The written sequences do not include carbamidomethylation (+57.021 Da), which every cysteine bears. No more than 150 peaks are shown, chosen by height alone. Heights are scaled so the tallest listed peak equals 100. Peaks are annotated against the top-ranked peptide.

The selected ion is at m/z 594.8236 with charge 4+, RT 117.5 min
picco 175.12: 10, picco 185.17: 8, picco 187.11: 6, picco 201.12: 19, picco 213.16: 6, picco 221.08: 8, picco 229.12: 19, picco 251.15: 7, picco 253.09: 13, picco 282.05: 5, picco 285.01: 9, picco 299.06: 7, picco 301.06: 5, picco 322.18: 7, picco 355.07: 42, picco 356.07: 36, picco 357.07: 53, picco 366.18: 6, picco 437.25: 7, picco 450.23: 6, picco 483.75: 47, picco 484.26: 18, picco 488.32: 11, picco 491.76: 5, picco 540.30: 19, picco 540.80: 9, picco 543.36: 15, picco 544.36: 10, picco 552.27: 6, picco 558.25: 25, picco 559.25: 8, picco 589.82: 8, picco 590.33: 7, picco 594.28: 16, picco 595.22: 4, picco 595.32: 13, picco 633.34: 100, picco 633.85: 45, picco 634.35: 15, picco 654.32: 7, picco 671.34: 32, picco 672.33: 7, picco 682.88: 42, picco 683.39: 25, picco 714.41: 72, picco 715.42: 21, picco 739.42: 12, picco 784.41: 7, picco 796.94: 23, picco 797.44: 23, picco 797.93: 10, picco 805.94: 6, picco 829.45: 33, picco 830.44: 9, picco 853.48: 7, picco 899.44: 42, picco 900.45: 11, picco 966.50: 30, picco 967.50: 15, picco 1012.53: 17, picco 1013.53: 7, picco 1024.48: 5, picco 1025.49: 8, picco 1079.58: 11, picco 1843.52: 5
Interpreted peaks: 175.12 -> y1; 488.32 -> y4; 714.41 -> y6; 829.45 -> y7; 966.50 -> y8; 483.75 -> y8++; 1079.58 -> y9; 540.30 -> y9++; 589.82 -> y10++; 633.34 -> y11++; 682.88 -> y12++; 739.42 -> y13++; 796.94 -> y14++; 853.48 -> y15++; 558.25 -> b5; 671.34 -> b6; 784.41 -> b7; 899.44 -> b8; 450.23 -> b8++; 1012.53 -> b9; 654.32 -> b6-NH3; 185.17 -> LV-CO internal; 187.11 -> VS internal; 201.12 -> TV internal; 213.16 -> LV internal; 229.12 -> DI internal; 251.15 -> LH internal; 253.09 -> HD internal; 366.18 -> LHD internal; 484.26 -> y8++ M+1; 540.80 -> y9++ M+1; 559.25 -> b5 M+1; 633.85 -> y11++ M+1; 634.35 -> y11++ M+2; 683.39 -> y12++ M+1; 715.42 -> y6 M+1; 797.44 -> y14++ M+1; 830.44 -> y7 M+1; 900.45 -> b8 M+1; 967.50 -> y8 M+1; 1013.53 -> b9 M+1
Possible sequences: {"AKDQDILDLVSVLHDPETVLR": "near certain"}
Elemental formula: C104H174N28O35; Calculated monoisotopic mass: 2375.2696 Da; Precursor error: -1.8 ppm; Explained intensity: 74%; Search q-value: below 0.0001

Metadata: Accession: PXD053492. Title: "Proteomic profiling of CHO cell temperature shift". This one is from Cricetulus griseus. Sample conditions: strain: CHO-K1 (monoclonal antibody producing); material: cells; medium: SFM-II; treatment: 37 °C (no shift). Protein digestion was performed with trypsin. How were the spectra acquired? On Orbitrap Eclipse, using HCD.